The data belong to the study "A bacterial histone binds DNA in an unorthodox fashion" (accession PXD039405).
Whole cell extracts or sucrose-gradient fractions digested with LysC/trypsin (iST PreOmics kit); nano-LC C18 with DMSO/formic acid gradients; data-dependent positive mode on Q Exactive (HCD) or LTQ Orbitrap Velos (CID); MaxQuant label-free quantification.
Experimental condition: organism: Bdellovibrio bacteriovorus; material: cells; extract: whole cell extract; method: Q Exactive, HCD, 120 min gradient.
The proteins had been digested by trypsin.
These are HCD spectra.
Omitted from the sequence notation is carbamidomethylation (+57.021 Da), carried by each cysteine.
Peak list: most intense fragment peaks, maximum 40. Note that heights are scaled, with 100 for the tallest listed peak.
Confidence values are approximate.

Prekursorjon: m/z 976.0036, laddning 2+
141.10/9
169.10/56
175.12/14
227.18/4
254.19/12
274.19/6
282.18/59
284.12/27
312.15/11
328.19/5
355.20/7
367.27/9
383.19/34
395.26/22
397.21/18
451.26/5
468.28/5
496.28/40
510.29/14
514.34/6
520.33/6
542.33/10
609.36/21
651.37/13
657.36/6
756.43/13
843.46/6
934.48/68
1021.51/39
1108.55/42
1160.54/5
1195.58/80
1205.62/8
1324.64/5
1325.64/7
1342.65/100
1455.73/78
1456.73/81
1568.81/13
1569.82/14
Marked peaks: 175.12 y_1 +R | 274.19 y_2 +V | 520.33 y_4 +FV | 651.37 y_5 +M | 934.48 y_8 +PGE | 1021.51 y_9 +S | 1108.55 y_10 +S | 1195.58 y_11 +S | 1342.65 y_12 +F | 1455.73 y_13 +L | 1568.81 y_14 +I | 312.15 b_3 +VDP | 383.19 b_4 +A | 496.28 b_5 +I | 609.36 b_6 +L | 756.43 b_7 +F | 843.46 b_8 +S | 1324.64 y_12-H2O | 355.20 a_4 | 468.28 a_5 | 141.10 internal-PA-CO | 169.10 internal-PA | 227.18 internal-IL | 282.18 internal-PAI | 284.12 internal-DPA | 395.26 internal-PAIL | 397.21 internal-DPAI | 542.33 internal-PAILF | 1325.64 y_12-H2O isotope | 1456.73 y_13 isotope | 1569.82 y_14 isotope
Likeliest peptide: VDPAILFSSSPGEMFVVR
Confidence: 0.99
Runners-up: nothing close
Mods: none
Formula: C89H139N21O26S
Calculated mass: 1949.9921 Da
Error: +0.3 ppm
Taxon: Bdellovibrio bacteriovorus
Observed mass: 1949.993 Da
Residues whose order the peaks leave open: V1-P3, P11-E13, F15-V16